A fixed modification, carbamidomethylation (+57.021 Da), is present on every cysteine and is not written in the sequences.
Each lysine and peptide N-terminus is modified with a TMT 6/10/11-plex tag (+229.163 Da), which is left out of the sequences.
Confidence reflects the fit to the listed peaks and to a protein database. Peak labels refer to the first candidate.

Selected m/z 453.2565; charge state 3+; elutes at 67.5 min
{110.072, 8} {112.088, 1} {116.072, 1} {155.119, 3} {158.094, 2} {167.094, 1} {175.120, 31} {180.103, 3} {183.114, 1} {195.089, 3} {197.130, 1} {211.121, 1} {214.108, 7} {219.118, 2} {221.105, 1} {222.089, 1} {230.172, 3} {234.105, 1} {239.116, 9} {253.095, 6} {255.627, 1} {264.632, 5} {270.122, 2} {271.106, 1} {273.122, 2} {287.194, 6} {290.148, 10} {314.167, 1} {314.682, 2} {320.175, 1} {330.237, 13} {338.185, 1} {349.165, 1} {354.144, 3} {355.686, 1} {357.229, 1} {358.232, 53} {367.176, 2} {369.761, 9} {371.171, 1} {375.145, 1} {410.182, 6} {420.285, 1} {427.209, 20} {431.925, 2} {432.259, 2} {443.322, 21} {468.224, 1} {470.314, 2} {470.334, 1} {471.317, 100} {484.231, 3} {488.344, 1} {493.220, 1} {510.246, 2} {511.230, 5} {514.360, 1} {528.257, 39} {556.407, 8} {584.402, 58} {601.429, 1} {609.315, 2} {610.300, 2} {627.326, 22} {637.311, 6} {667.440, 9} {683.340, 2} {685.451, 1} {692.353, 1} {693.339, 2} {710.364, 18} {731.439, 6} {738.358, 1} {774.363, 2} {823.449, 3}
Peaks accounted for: {"471.317": "b3", "584.402": "b4", "358.232": "b2", "528.257": "y4", "175.120": "y1", "627.326": "y5", "443.322": "a3", "427.209": "y3", "710.364": "y6-CH4SO", "330.237": "a2", "290.148": "y2", "667.440": "b5-CH4SO", "239.116": "int. TH", "110.072": "immonium H", "556.407": "a4", "214.108": "y3(2+)", "410.182": "y3-NH3", "731.439": "b5", "253.095": "int. HD", "287.194": "b1", "264.632": "y4(2+)", "511.230": "y4-NH3", "354.144": "int. THD", "823.449": "y7-CH4SO", "230.172": "whole tag", "273.122": "y2-NH3", "510.246": "y4-H2O", "609.315": "y5-H2O", "432.259": "precursor-CH4SO(3+) M+1", "774.363": "y6", "431.925": "precursor-CH4SO(3+)", "158.094": "y1-NH3", "610.300": "y5-NH3", "211.121": "int. TH-CO", "221.105": "int. TH-H2O", "320.175": "int. VTH-H2O", "255.627": "y4-H2O(2+)", "338.185": "int. VTH", "314.167": "y5(2+)", "112.088": "immonium R-NH3"}
Candidates, best first:
  GALLM[Oxidation]VTHDR (99%)
Chemical formula: C55[13C]4H101N16[15N]O17S; Error: +6.6 ppm; Intensity explained: 88%; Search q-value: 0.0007; Organism: Desulfitobacterium hafniense

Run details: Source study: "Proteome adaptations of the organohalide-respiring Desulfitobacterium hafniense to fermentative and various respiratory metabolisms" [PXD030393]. Biological source: Desulfitobacterium hafniense DCB-2. Sample details: strain: DCB-2; material: cells; extract: OFF-Gel peptide fraction; fraction: 10. Digested with trypsin. Spectra from Orbitrap Fusion Lumos, fragmentation method HCD.